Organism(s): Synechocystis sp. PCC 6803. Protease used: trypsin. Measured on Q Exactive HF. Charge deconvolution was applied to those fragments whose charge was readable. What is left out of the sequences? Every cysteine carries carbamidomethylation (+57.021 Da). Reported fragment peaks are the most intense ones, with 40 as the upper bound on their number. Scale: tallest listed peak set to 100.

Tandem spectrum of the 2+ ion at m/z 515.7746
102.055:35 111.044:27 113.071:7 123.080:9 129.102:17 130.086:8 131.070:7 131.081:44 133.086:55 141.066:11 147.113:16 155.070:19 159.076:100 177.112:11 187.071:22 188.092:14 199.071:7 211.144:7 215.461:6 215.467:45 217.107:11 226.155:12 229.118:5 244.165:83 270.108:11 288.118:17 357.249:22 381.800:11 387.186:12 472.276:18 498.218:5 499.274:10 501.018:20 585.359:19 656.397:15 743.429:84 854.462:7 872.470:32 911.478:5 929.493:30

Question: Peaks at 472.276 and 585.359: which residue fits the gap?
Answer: Between the peaks lies a gap of 113.083, matching leucine or isoleucine (L/I), for which the residue mass is 113.084.

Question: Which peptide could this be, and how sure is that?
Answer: TGESALDLPK (very high)

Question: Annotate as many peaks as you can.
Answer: 102.055 immonium E | 129.102 y1-H2O | 130.086 y1-NH3 | 131.081 a2 | 141.066 b2-H2O | 147.113 y1 | 159.076 b2 | 187.071 internal GE | 211.144 internal LP | 226.155 y2-H2O | 229.118 internal LD | 244.165 y2 | 270.108 b3-H2O | 288.118 b3 | 357.249 y3 | 387.186 internal SALD | 472.276 y4 | 585.359 y5 | 656.397 y6 | 743.429 y7 | 854.462 y8-H2O | 872.470 y8 | 911.478 y9-H2O | 929.493 y9

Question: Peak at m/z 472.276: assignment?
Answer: The peak at m/z 472.276 comes from y4, that is, the last 4 residues (DLPK), charge 1+.

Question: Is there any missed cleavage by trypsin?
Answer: No missed cleavages.

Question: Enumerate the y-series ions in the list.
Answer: y1, y2, y3, y4, y5, y6, y7, y8 and y9.

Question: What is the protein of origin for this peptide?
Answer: Photosystem II CP47 reaction center protein (psbB, P05429), residues 128 to 137.